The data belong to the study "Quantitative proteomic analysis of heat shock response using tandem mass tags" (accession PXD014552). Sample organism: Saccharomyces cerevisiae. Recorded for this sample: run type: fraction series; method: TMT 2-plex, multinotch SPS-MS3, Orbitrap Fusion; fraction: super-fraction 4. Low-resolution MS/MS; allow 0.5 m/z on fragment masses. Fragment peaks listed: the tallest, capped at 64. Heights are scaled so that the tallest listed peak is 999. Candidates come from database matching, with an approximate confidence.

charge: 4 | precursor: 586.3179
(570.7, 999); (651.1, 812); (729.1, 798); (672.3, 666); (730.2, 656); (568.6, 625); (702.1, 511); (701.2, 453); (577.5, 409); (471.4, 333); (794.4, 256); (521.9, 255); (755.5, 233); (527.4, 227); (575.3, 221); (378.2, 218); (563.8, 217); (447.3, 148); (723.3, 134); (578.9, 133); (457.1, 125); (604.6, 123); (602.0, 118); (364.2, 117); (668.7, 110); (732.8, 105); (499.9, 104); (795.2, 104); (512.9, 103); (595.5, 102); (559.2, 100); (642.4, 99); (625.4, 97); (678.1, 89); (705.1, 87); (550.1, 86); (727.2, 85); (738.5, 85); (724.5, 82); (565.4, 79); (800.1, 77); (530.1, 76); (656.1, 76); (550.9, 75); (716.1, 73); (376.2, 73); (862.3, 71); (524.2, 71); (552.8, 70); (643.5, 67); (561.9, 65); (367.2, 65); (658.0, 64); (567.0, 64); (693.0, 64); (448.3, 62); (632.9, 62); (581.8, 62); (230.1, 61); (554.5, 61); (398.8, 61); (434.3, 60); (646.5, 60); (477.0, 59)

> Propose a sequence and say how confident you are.
[TMT6plex]-RGAAGIWTC[Carbamidomethyl]SC[Carbamidomethyl]C[Carbamidomethyl]K[TMT6plex]K[TMT6plex], probability 99%

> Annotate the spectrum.
y1 376.2 | y3^2+ 447.3 | y4^2+ 527.4 | y6^2+ 651.1 | y7^2+ 701.2 | y8^2+ 794.4 | b5 642.4 | b6 755.5 | b6^2+ 378.2 | b7^2+ 471.4 | b8^2+ 521.9 | b9^2+ 602.0 | b5-NH3 625.4 | b6-NH3 738.5 | b8-H2O^2+ 512.9

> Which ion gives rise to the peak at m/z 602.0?
The m/z 602.0 peak is b9^2+, meaning the first 9 residues (RGAAGIWTC), charge 2+.